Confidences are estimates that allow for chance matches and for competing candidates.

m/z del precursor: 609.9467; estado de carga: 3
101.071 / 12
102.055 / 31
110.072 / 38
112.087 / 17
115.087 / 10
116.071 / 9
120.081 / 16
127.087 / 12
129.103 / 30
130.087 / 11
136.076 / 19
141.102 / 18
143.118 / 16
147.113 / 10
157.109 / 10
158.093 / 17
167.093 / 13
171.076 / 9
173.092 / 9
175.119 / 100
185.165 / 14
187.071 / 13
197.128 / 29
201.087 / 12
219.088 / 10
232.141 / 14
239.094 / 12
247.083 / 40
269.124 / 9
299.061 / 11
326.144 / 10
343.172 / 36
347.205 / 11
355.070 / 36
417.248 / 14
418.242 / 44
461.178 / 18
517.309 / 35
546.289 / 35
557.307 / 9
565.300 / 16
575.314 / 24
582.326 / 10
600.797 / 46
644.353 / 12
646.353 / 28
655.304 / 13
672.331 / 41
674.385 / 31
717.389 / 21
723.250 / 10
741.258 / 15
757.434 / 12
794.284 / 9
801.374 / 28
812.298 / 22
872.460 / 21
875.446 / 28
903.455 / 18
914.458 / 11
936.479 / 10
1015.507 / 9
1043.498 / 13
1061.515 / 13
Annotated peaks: y1 +R (175.119), y3 +AT (347.205), y4 +A (418.242), y5 +V (517.309), y6 +E (646.353), y7 +A (717.389), y9 +GE (903.455), b1 +[+57.0215]-E (187.071), b6 (741.258), b7 +A (812.298), y1-H2O (157.109), y1-NH3 (158.093), b6-H2O (723.250), b7-H2O (794.284), immonium E (102.055), immonium H (110.072), immonium R-NH3 (112.087)
Ranking:
#1 [+57.0215]-EEC[+57.0215]HGAALGEAEVAATR (confidence 80%)
Measured neutral mass: 1826.818 Da

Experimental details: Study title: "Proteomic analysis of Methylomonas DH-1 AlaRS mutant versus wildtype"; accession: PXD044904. Source species: Methylomonas sp. Experimental condition: strain: DH-1; material: cells; medium: nitrate mineral salts medium with 20% methane. Enzyme used for proteolysis: trypsin. Fragment spectra were generated by HCD and measured on Q Exactive Plus.